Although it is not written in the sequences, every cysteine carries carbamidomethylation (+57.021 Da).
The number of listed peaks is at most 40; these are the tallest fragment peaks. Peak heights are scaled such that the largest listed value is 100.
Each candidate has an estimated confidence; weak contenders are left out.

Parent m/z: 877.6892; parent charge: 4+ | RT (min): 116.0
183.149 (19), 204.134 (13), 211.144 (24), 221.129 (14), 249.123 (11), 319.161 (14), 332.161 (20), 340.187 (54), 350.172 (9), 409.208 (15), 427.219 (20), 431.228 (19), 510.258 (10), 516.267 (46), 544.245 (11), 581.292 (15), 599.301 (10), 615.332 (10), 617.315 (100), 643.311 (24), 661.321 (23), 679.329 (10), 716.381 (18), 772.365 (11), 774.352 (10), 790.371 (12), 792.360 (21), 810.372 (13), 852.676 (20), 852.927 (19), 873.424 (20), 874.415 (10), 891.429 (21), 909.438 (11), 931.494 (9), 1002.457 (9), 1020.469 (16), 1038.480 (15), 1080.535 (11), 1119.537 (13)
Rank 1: TPAGNFVTLEEGKGDLEEYGQDLLHTVFKN[+0.9840]GK (60%)
Precursor neutral mass: 3506.728 Da
Ion assignments: precursor-NH3^4 at 873.42 | y3 at 319.16 | y2 at 204.13 | y8 at 931.49

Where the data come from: The biological source of the sample is Homo sapiens. Sample details: strain: HCCLM3; material: cells; treatment: ionizing irradiation; extract: CRTC2 pull-down, tryptic digest. Peptides were produced with trypsin as the protease. Spectra were recorded on Orbitrap Eclipse using HCD fragmentation.